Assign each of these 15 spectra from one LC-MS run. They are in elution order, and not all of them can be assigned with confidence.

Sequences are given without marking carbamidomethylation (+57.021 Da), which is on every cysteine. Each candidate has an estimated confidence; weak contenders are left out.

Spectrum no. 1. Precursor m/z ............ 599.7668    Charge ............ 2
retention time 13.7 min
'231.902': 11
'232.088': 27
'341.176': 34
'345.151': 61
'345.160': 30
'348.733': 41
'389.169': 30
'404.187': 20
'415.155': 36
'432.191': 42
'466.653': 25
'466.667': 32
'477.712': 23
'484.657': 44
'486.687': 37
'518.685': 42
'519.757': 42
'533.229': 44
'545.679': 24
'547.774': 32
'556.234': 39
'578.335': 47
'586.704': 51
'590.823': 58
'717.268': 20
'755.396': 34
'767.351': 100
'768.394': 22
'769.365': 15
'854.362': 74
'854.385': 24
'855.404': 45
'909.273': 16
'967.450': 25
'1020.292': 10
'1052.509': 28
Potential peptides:
1. ACLSPHENDR, 98%
Calculated monoisotopic mass: 1197.5197 Da
Protein match: Tetratricopeptide repeat family protein (CCNA_03228, A0A0H3CBU7)
Marked peaks: 345.16 (b3), 389.17 (b7-H2O^2+), 404.19 (y3), 432.19 (b4), 533.23 (y4), 767.35 (y6), 854.39 (y7), 967.45 (y8)

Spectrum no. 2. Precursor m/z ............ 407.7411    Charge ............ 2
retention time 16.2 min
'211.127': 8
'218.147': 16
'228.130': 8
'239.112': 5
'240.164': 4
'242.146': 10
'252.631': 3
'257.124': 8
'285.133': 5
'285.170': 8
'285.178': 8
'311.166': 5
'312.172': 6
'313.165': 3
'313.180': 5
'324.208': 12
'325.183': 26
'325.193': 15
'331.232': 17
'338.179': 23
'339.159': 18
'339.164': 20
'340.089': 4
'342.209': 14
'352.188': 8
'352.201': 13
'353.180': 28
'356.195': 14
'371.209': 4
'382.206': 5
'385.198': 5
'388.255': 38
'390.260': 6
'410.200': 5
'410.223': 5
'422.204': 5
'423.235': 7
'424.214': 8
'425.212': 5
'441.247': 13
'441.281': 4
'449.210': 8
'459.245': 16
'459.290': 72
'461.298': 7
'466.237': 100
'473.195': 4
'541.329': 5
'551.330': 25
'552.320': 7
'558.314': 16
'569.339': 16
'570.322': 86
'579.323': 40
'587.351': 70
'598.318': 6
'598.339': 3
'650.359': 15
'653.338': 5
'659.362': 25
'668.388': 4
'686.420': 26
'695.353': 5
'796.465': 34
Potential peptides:
1. QVQAGLAK, 99%
Calculated monoisotopic mass: 813.4709 Da
Protein match: Pyruvate, phosphate dikinase (CCNA_01538, A0A0H3C7L8)
Marked peaks: 218.15 (y2), 228.13 (b2), 257.12 (internal QAG), 331.23 (y3), 338.18 (b3-H2O), 339.16 (b3-NH3), 356.20 (b3), 388.26 (y4), 410.20 (b4-NH3), 459.29 (y5), 466.24 (b5-H2O), 570.32 (y6-NH3), 579.32 (b6-H2O), 587.35 (y6), 650.36 (b7-H2O), 686.42 (y7)

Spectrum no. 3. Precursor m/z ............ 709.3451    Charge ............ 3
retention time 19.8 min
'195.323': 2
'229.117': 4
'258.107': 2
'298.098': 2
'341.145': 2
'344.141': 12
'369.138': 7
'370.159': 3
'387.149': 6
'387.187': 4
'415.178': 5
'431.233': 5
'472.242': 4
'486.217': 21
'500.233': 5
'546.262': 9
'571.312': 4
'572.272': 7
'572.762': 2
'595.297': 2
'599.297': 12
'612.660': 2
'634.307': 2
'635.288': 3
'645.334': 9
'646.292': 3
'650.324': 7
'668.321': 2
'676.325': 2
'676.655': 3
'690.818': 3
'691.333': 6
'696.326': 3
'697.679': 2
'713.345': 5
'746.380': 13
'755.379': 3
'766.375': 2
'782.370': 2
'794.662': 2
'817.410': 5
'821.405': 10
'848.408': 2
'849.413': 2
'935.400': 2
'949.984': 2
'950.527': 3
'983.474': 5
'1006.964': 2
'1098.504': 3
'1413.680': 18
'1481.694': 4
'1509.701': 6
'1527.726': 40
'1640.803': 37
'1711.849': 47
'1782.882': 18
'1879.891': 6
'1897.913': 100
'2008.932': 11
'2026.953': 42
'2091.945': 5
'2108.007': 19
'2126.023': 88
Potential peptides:
1. VEDAALNNRPNDATVDAQGR, 99%
Calculated monoisotopic mass: 2125.0148 Da
Protein match: D-xylonolactone lactonase (xylC, Q9A9Z1)
Marked peaks: 229.12 (b2), 258.11 (internal DAA), 344.14 (b3), 387.15 (internal EDAA), 387.19 (a4), 415.18 (b4), 431.23 (y4), 486.22 (b5), 546.26 (y5), 572.27 (y11^2+), 599.30 (b6), 645.33 (y6), 646.29 (b12-H2O^2+), 650.32 (y12^2+), 676.33 (y19^3+), 676.66 (y19^3+ isotope), 690.82 (b13^2+), 696.33 (b7-NH3), 713.35 (b7), 746.38 (y7), 782.37 (b15-NH3^2+), 817.41 (y8), 848.41 (b16^2+), 983.47 (b9), 1413.68 (y13), 1481.69 (b14), 1509.70 (y14-H2O), 1527.73 (y14), 1640.80 (y15), 1711.85 (y16), 1782.88 (y17), 1879.89 (y18-H2O), 1897.91 (y18), 2008.93 (y19-H2O), 2026.95 (y19), 2126.02 (parent)

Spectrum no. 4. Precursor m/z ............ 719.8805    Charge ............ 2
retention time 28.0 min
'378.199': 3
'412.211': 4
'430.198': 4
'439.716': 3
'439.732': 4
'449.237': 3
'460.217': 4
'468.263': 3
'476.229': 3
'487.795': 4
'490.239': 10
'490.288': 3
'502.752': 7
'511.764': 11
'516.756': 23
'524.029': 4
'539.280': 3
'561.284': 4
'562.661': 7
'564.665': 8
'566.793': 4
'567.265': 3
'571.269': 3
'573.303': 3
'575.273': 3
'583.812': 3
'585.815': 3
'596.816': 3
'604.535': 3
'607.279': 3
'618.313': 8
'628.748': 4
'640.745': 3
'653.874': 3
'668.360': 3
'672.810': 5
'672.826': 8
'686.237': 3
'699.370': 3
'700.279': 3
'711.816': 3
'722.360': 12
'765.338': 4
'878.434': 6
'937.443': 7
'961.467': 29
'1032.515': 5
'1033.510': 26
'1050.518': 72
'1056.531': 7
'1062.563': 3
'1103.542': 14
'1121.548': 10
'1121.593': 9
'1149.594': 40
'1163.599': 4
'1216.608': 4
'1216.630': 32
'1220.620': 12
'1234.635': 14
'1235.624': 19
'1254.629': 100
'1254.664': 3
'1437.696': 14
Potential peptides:
1. AIPTGVDHGTITAVS, 60%
Marked peaks: 490.29 (y5), 573.30 (b12-H2O^2+), 607.28 (internal PTGVDH), 1056.53 (y11), 1062.56 (b11), 1163.60 (b12), 1216.63 (b13-H2O), 1234.64 (b13), 1254.63 (y13)

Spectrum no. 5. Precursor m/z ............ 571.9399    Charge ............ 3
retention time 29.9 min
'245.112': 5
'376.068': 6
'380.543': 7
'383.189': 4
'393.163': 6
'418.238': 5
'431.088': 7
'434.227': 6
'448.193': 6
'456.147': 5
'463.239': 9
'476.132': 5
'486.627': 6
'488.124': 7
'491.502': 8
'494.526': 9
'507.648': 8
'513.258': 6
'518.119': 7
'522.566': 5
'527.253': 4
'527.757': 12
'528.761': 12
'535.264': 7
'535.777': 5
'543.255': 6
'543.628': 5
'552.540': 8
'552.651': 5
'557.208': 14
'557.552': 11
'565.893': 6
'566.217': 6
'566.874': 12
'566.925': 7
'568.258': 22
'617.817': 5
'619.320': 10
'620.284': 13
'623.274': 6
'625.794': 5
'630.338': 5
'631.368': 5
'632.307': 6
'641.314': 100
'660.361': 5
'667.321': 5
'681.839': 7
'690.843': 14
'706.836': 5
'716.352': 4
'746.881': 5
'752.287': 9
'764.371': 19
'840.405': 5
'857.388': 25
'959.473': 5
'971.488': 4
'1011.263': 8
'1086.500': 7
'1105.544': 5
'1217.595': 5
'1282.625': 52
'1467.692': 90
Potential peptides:
1. DAPVDLPHHAGELDVE, 80%
Marked peaks: 383.19 (b4), 527.25 (b10^2+), 543.26 (y10-H2O^2+), 620.28 (b12^2+), 706.84 (y13-H2O^2+), 764.37 (y14^2+)

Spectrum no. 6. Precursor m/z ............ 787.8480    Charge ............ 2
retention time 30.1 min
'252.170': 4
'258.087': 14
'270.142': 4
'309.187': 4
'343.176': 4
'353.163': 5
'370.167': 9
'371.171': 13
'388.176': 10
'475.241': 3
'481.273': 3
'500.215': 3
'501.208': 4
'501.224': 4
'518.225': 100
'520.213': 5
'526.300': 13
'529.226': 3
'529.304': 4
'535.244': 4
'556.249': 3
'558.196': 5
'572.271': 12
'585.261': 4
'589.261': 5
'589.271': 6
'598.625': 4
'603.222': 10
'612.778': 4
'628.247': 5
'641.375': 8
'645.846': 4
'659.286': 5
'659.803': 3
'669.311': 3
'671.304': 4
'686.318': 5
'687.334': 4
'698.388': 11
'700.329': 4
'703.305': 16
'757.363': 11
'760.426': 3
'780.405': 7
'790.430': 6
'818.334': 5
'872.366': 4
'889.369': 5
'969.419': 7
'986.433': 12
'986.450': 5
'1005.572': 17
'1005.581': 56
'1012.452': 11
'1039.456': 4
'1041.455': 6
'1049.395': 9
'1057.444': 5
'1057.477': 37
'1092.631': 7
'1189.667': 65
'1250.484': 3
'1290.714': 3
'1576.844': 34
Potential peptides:
1. NVIQACADGGAPCIE, 90%
Calculated monoisotopic mass: 1573.6865 Da
Protein match: 4-hydroxy-2-oxoglutarate aldolase/2-dehydro-3-deoxyphosphogluconate aldolase (CCNA_01562, A0A0H3C6Y5)
Marked peaks: 309.19 (b3-H2O), 371.17 (internal PCI), 500.22 (y4-H2O), 518.23 (y4), 526.30 (b5), 589.26 (y5), 669.31 (b6-NH3), 686.32 (b6), 703.31 (y7), 757.36 (b7), 818.33 (y8), 889.37 (y9), 969.42 (b10-NH3), 986.43 (b10), 1039.46 (b11-H2O), 1049.40 (y10), 1057.48 (b11)

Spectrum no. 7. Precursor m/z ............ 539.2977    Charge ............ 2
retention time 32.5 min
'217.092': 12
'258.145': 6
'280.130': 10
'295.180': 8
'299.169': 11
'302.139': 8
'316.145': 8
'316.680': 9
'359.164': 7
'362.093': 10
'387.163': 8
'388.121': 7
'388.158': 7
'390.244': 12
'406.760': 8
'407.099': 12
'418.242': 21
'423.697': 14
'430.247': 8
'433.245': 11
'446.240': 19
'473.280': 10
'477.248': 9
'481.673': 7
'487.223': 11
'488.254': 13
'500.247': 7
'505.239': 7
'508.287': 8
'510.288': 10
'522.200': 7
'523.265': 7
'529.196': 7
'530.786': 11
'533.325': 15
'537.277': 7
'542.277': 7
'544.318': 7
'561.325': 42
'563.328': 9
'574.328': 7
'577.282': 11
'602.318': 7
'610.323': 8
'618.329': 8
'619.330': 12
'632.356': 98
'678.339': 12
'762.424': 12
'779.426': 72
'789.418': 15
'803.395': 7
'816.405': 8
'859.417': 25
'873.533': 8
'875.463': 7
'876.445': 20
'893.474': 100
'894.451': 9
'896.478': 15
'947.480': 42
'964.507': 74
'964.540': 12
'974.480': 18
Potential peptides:
1. LANFAATLEK, 99%
Calculated monoisotopic mass: 1076.5866 Da
Protein match: Isocitrate dehydrogenase [NADP] (CCNA_02607, A0A0H3C9I5)
Marked peaks: 258.15 (y2-H2O), 299.17 (b3), 316.68 (y6^2+), 418.24 (a4), 446.24 (b4), 500.25 (b5-NH3), 530.79 (parent-NH3^2+), 561.33 (y5), 632.36 (y6), 779.43 (y7), 875.46 (y8-H2O), 876.45 (y8-NH3), 893.47 (y8), 947.48 (y9-NH3), 964.51 (y9)

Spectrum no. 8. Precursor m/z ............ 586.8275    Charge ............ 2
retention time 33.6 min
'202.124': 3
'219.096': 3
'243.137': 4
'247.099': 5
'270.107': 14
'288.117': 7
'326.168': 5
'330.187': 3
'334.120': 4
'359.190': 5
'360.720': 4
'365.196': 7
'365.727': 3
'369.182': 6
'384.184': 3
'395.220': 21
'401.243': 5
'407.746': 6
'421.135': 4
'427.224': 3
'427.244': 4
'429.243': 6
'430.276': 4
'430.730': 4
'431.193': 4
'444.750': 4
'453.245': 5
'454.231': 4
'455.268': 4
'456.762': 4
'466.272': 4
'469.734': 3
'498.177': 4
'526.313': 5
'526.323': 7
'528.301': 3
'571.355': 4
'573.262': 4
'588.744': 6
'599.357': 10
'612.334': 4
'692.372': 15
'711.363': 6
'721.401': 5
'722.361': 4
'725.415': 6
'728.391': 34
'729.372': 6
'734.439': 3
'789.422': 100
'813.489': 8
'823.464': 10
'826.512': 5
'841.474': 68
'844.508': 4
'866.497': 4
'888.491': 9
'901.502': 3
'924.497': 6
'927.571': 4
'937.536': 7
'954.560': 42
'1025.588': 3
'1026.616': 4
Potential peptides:
1. TKAQGLELIAE, 99%
Calculated monoisotopic mass: 1171.6449 Da
Protein match: Vitamin B12 receptor (CCNA_01826, A0A0H3C7I0)
Marked peaks: 219.10 (y2), 429.24 (b4), 711.36 (b7-NH3), 728.39 (b7), 823.46 (b8-H2O), 841.47 (b8), 937.54 (b9-NH3), 954.56 (b9), 1025.59 (b10)

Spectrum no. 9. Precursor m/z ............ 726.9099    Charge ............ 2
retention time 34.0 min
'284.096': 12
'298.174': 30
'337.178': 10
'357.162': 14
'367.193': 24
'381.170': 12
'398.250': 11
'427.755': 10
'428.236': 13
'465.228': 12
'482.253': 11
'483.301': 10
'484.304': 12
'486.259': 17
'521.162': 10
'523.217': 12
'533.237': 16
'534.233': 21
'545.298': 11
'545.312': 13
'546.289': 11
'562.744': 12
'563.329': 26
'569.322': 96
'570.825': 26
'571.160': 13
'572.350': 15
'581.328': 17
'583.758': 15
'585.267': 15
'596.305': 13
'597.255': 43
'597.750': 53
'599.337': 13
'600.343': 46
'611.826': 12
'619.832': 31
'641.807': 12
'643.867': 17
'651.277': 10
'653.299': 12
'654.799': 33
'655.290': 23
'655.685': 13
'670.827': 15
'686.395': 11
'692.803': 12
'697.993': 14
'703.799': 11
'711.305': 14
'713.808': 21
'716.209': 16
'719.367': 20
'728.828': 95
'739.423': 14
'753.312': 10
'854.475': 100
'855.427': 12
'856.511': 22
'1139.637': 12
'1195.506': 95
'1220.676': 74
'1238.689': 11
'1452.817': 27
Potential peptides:
1. ITTPSVPANGIGLGR, 90%
Calculated monoisotopic mass: 1451.8096 Da
Protein match: TonB-dependent receptor (CCNA_03096, A0A0H3CC95)
Marked peaks: 298.17 (b3-H2O), 482.25 (b5-H2O), 569.32 (y12^2+), 572.35 (y6), 581.33 (b6-H2O), 599.34 (b6), 686.40 (y7), 854.48 (y9), 1220.68 (y13-H2O), 1238.69 (y13), 1452.82 (parent)

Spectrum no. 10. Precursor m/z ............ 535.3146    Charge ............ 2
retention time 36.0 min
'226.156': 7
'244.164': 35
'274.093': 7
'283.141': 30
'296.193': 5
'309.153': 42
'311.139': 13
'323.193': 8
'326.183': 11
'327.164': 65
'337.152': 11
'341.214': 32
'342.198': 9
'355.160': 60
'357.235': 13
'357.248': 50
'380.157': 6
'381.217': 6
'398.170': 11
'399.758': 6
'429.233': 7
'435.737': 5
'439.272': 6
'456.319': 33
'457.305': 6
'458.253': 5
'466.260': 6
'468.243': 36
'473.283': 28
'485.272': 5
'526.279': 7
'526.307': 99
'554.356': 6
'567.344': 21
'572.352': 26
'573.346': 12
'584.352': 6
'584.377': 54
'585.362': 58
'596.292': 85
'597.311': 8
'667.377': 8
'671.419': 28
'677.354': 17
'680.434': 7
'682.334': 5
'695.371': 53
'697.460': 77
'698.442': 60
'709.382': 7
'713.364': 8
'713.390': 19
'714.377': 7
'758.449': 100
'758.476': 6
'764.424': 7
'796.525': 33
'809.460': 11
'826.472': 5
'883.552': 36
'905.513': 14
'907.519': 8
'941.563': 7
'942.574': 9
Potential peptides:
1. Q(+0.98)GSVLQVLPK, 90%
Calculated monoisotopic mass: 1068.6179 Da
Protein match: Large ribosomal subunit protein uL24 (rplX, B8H4E5)
Marked peaks: 226.16 (y2-H2O), 244.16 (y2), 355.16 (b4-H2O), 357.25 (y3), 456.32 (y4), 468.24 (b5-H2O), 526.31 (parent-H2O^2+), 567.34 (y5-NH3), 584.38 (y5), 596.29 (b6-H2O), 680.43 (y6-NH3), 695.37 (b7-H2O), 697.46 (y6), 713.39 (b7), 796.53 (y7), 826.47 (b8), 883.55 (y8), 905.51 (b9-H2O)

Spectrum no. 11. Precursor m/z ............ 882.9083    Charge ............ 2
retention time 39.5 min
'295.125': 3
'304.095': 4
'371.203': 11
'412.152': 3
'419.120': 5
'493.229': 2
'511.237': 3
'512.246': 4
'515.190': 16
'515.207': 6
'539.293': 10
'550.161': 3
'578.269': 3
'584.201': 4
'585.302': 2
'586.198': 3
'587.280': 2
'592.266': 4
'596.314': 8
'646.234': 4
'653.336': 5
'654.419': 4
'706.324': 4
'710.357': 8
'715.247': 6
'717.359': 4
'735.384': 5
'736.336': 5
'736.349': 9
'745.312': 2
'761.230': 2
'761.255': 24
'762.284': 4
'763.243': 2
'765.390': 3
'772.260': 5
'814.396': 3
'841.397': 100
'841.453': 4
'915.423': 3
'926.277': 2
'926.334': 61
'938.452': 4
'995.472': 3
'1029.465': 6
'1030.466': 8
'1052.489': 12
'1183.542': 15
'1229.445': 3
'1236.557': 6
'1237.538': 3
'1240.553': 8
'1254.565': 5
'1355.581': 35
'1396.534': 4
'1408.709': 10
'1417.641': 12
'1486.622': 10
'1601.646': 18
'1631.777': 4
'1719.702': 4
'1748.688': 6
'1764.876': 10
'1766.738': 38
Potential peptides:
1. LAIMDQDGANPQYLTD, 70%
Marked peaks: 493.23 (y4-H2O), 511.24 (y4), 736.35 (y6), 915.42 (b9), 1029.47 (b10), 1236.56 (b12-H2O), 1237.54 (b12-NH3), 1254.57 (b12), 1417.64 (b13), 1631.78 (b15)

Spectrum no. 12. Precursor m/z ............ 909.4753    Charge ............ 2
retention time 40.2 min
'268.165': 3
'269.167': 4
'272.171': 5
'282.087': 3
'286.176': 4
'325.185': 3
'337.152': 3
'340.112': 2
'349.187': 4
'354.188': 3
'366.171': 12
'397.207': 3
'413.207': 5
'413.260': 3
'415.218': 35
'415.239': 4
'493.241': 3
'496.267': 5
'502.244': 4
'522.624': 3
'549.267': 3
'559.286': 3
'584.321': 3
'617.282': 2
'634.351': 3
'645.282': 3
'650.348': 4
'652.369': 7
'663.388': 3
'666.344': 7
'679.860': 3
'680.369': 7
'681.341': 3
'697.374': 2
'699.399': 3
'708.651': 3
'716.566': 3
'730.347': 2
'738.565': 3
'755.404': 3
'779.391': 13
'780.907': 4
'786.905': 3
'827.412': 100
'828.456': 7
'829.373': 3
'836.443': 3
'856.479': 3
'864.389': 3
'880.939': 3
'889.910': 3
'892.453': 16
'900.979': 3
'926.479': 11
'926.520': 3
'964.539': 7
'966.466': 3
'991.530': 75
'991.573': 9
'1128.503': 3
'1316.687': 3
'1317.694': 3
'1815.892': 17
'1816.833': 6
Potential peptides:
1. HAQQSQVLVPLDSPGIE, 90%
Calculated monoisotopic mass: 1816.9319 Da
Protein match: Acyl-CoA dehydrogenase (CCNA_00726, A0A0H3C5E8)
Marked peaks: 268.17 (internal PGI), 397.21 (y4-H2O), 415.22 (y4), 496.27 (b9^2+), 502.24 (y5), 617.28 (y6), 827.41 (y8), 892.45 (b8), 926.48 (y9), 991.53 (b9), 1316.69 (b12), 1317.69 (b12 isotope)

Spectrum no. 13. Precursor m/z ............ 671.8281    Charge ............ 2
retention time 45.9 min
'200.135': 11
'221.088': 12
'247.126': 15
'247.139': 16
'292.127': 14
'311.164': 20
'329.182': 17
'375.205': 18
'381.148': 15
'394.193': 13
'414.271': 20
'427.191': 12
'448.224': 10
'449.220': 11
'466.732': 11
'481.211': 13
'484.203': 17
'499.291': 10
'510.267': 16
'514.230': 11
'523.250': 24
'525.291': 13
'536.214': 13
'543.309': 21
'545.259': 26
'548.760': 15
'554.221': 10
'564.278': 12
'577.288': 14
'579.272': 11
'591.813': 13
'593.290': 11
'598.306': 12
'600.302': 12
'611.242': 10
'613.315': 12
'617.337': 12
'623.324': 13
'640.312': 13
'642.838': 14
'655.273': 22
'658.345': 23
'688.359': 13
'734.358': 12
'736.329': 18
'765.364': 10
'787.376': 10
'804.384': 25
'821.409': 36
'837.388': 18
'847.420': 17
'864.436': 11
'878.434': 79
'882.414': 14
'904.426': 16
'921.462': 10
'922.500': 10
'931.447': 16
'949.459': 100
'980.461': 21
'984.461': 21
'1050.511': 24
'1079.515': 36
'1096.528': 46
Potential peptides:
1. ITNITDYGAFVE, 99%
Calculated monoisotopic mass: 1341.6452 Da
Protein match: 30S ribosomal protein S1 (CCNA_03702, A0A0H3CCW5)
Marked peaks: 247.13 (y2), 292.13 (internal YGA), 329.18 (b3), 375.21 (internal GAFV), 394.19 (y3), 543.31 (b5), 658.35 (b6), 804.38 (b7-NH3), 821.41 (b7), 878.43 (b8), 921.46 (a9), 931.45 (b9-H2O), 949.46 (b9), 1079.52 (b10-NH3), 1096.53 (b10)

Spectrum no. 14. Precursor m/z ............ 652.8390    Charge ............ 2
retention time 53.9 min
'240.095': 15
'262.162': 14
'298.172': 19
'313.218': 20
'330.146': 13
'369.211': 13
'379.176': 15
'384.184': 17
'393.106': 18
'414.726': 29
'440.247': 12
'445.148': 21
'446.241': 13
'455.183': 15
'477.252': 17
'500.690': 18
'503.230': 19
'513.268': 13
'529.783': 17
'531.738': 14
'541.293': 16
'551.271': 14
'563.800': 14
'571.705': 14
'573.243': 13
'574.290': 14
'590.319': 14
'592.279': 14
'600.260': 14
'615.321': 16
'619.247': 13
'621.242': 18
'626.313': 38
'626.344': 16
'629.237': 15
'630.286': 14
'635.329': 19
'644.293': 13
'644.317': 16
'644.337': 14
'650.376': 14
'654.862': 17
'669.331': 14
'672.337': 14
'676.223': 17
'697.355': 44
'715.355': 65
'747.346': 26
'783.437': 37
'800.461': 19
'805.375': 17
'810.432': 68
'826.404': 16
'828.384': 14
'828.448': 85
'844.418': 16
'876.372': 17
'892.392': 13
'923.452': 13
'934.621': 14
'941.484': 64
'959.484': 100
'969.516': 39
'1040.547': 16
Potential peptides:
1. TLTAADAAIMVLD, 80%
Marked peaks: 298.17 (b3-H2O), 369.21 (b4-H2O), 440.25 (b5-H2O), 590.32 (y5), 626.31 (b7-H2O), 644.32 (b7), 644.34 (parent-NH3^2+), 697.36 (b8-H2O), 715.36 (b8), 810.43 (b9-H2O), 828.45 (b9), 941.48 (b10-H2O), 959.48 (b10), 1040.55 (b11-H2O)

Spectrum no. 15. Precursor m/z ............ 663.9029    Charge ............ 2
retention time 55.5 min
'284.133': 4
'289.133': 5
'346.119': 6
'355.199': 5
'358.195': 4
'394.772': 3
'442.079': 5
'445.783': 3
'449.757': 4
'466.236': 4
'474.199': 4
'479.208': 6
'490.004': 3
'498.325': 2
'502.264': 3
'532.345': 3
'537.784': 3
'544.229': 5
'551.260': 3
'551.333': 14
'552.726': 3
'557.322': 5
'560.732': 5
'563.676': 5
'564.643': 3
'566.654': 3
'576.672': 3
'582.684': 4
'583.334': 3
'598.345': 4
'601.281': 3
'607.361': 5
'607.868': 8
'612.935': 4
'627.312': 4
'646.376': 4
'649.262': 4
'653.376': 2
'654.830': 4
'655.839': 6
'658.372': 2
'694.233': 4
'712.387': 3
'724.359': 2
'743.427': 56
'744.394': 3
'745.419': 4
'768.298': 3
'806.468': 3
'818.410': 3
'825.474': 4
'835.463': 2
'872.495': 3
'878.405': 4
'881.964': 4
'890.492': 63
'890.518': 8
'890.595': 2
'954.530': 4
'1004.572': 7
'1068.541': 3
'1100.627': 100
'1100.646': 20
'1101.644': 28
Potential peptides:
1. ILPIFPDGLITK, 80%
Marked peaks: 607.36 (y11^2+), 627.31 (internal PIFPDG), 646.38 (y6), 743.43 (y7), 835.46 (b8-H2O), 872.50 (y8-H2O), 890.49 (y8), 1100.63 (y10)

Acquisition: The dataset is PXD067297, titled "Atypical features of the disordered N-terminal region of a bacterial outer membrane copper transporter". The sample comes from Caulobacter vibrioides NA1000. The peptides result from digestion with trypsin. Source instrument: timsTOF Pro.